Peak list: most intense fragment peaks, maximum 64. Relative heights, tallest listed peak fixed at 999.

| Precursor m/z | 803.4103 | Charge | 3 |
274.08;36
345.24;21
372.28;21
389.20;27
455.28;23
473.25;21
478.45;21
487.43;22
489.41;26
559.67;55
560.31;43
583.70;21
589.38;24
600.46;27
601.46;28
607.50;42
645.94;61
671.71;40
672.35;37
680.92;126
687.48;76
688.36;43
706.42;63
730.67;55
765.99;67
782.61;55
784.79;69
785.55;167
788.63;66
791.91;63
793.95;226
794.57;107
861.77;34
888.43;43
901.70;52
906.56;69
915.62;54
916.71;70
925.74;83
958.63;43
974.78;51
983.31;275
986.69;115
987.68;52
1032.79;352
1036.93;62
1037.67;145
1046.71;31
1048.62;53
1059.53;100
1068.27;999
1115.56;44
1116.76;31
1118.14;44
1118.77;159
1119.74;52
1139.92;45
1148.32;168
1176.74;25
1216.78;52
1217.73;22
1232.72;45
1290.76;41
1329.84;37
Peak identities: 478.45: y4; 607.50: y5; 706.42: y6; 906.56: y8; 1118.77: y10; 1232.72: y11; 680.92: y12 2+; 730.67: y13 2+; 861.77: y15 2+; 925.74: y16 2+; 983.31: y17 2+; 1032.79: y18 2+; 1068.27: y19 2+; 1148.32: y20 2+; 345.24: b3; 687.48: b6; 1048.62: b9; 1176.74: b10; 1290.76: b11; 645.94: b11 2+; 901.70: b16 2+; 785.55: b7-NH3; 1059.53: y19-H2O 2+ or y19-NH3 2+; 688.36: b6 isotope; 1119.74: y10 isotope
Proposed peptide: IC[+57.0215]AVDQDFVKNPDVTVEAFLK
Chance of being right: 0.99
Mods: carbamidomethylation on C2; Molecular formula: C108H170N26O34S; Mass error: -0.1 ppm; Source protein: Elongation factor Ts (tsf, A6QGF7); Organism: Staphylococcus aureus; Neutral mass: 2407.209 Da

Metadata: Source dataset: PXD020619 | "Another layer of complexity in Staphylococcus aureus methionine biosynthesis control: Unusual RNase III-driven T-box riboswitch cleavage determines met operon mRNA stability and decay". Species: Staphylococcus aureus subsp. aureus str. Newman. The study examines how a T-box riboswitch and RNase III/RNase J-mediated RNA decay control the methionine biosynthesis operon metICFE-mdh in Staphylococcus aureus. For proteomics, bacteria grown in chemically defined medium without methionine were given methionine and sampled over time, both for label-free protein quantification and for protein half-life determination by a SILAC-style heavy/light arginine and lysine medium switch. The digesting enzyme was trypsin. Expect fragment mass errors of up to 0.5 m/z.